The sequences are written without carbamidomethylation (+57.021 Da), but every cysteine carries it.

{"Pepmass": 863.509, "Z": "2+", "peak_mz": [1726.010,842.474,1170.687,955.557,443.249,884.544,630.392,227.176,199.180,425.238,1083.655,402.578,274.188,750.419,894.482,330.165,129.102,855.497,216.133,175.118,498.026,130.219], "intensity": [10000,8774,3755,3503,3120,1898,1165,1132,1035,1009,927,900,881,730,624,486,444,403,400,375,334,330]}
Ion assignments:
m/z 175.118: y1+ +R
m/z 274.188: y2+ +V
m/z 630.392: y5+ +VKE
m/z 842.474: y7+ +PD
m/z 955.557: y8+ +L
m/z 1083.655: y9+ +K
m/z 1170.687: y10+ +S
m/z 750.419: y13++ +SEI
m/z 227.176: b2+ +II
m/z 443.249: b4+ +SE
m/z 884.544: b8+
m/z 425.238: b4-H2O+
m/z 199.180: a2+
m/z 1726.010: p+
m/z 216.133: SK internal
m/z 330.165: ISE internal
Best match: IISEISKLPDVKEVR [almost certain]
Mods: none
Formula: C77H136N20O24
Calculated mass: 1725.0036 Da
Share of listed intensity explained: 93%
Bond coverage: 9 of 14
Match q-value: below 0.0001
Protein: Putative transcriptional regulator, AsnC family (NVIE_029540, A0A060HW21)
Location: 18-32
Species: Nitrososphaera viennensis

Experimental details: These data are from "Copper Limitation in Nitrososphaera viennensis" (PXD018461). The sample originates from Nitrososphaera viennensis EN76. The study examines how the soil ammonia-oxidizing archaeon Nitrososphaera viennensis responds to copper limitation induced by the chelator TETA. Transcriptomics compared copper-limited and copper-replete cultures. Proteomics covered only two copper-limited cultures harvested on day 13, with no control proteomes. The sample: strain: EN76; material: cells; treatment: copper limitation (TETA chelator); time: 13 days; extract: TRIzol protein extract. Enzyme: trypsin. Mass spectrometer used: Q Exactive Plus. Where isotope peaks gave a fragment's charge, it was converted to its singly charged m/z.